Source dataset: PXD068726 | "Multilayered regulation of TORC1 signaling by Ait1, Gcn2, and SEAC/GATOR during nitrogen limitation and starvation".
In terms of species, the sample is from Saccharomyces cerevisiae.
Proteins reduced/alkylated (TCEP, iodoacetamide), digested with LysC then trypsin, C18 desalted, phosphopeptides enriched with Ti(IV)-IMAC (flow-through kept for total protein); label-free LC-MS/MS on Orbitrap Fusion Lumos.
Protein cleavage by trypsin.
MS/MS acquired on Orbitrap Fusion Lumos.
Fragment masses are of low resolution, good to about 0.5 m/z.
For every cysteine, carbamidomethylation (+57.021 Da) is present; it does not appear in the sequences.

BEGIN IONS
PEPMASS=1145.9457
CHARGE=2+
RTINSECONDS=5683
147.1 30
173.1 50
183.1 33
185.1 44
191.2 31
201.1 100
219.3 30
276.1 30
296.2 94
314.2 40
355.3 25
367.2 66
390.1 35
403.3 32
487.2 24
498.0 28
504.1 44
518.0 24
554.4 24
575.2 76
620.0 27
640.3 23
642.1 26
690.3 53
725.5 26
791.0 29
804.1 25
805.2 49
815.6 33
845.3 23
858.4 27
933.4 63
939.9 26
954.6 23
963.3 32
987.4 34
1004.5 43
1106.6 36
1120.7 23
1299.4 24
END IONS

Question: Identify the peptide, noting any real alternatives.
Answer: EALAFDNDES[Phospho]DAQDDANNEK
How sure: 0.99
Other contenders: nothing close

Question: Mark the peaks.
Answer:
  147.1 y1
  173.1 a2
  183.1 b2-H2O
  201.1 b2
  276.1 y2
  296.2 b3-H2O
  314.2 b3
  367.2 b4-H2O
  390.1 y3
  487.2 y4-NH3
  504.1 y4
  575.2 y5
  690.3 y6
  805.2 y7
  858.4 b8-H2O
  933.4 y8
  987.4 b9-H2O
  1004.5 y9

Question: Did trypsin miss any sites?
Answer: Missed sites: 0.

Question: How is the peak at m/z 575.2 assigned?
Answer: m/z: 575.2 | Ion: y5 | Description: the last 5 residues (ANNEK), charge 1+